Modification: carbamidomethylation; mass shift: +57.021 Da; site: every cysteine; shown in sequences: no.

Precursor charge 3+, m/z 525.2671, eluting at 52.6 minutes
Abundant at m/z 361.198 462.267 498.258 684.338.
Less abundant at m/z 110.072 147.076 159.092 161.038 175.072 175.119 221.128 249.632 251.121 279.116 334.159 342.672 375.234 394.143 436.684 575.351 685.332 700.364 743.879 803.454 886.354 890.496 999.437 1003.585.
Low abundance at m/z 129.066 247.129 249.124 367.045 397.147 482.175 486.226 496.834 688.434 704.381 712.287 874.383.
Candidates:
  SSGSDHLSDLISSLR: 99%
Modifications: none; Formula: C64H108N20O26; Calculated monoisotopic mass: 1572.7744 Da; Bonds covered: 9 of 14; Organism: Homo sapiens
Ion assignments:
110.07,imm H
147.08,a2
175.07,b2
175.12,y1
375.23,y3
397.15,int(GSDH)
462.27,y4
575.35,y5
688.43,y6
700.36,y13++
743.88,y14++
886.35,b9
890.50,y8
999.44,b10
1003.59,y9

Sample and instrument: The specimen is from Homo sapiens. Ions fragmented via HCD.